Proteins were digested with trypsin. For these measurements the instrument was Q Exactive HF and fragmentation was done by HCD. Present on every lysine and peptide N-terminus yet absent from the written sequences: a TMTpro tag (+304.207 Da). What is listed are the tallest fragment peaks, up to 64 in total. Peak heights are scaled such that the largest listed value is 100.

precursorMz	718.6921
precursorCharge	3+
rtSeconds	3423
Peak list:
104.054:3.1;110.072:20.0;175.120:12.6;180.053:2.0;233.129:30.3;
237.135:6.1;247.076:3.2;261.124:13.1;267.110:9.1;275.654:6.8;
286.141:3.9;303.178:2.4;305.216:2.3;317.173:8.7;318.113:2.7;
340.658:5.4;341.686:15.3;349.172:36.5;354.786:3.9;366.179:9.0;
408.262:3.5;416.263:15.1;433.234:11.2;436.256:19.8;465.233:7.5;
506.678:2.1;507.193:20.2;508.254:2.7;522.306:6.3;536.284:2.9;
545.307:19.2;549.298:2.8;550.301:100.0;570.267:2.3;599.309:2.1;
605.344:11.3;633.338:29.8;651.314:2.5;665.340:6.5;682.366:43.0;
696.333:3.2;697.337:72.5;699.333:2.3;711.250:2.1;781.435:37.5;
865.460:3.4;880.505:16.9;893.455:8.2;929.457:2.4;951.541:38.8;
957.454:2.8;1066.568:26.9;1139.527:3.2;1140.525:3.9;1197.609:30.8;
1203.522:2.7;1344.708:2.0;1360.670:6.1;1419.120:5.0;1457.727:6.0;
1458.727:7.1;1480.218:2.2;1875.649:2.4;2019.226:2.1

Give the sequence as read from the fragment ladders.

The 3+ precursor at m/z 718.6921 corresponds to a neutral mass of 2153.054 Da.

y ions in order from the C-terminus, measured from water plus a proton (19.018):
y1 175.120: +156.102 = R
y2 303.178: +128.058 = Q
y3 416.263: +113.085 = L/I
y4 545.307: +129.044 = E
y5 682.366: +137.059 = H
y6 781.435: +99.069 = V
y7 880.505: +99.070 = V
y8 951.541: +71.036 = A
y9 1066.568: +115.027 = D
y10 1197.609: +131.041 = M
y11 1360.670: +163.061 = Y
y12 1457.727: +97.057 = P
Gap between the last y ion and the whole peptide (MH+): 696.33 = a gap (residues unknown)

Series: b; read from: N-terminus; start: a proton (1.007):
b1 436.256: +435.249 = M with the terminal +304.21
b2 550.301: +114.045 = N
b3 697.337: +147.036 = M(+15.99)
b5 957.454: +260.117 = a gap, perhaps L/I + M(+15.99), or P + Y
b7 1203.522: +246.068 = a gap, perhaps D + M

The peptide assignment is MNM[+15.9949]PYMDAVVHEIQR, for which the calculated mass is 2153.039 Da. The masses do not tell L from I, so that choice is not read from the ladders.

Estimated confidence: 0.99
Explained peaks: 104.05 (immonium M) | 110.07 (immonium H) | 175.12 (y1) | 233.13 (PY-CO internal) | 237.14 (VH internal) | 247.08 (MD internal) | 261.12 (PY internal) | 267.11 (HE internal) | 286.14 (DAV internal) | 303.18 (y2) | 305.22 (cleaved tag) | 318.11 (MDA internal) | 341.69 (y5²⁺) | 366.18 (VHE internal) | 408.26 (a1) | 416.26 (y3) | 436.26 (b1) | 507.19 (PYMD internal) | 508.25 (HEIQ internal) | 522.31 (a2) | 545.31 (y4) | 550.30 (b2) | 599.31 (y10²⁺) | 633.34 (b3-CH4SO) | 665.34 (y5-NH3) | 682.37 (y5) | 697.34 (b3) | 781.44 (y6) | 880.51 (y7) | 893.46 (b5-CH4SO) | 929.46 (a5) | 951.54 (y8) | 957.45 (b5) | 1066.57 (y9) | 1139.53 (b7-CH4SO) | 1140.53 (b7-CH4SO isotope) | 1197.61 (y10) | 1203.52 (b7) | 1360.67 (y11) | 1457.73 (y12) | 1458.73 (y12 isotope)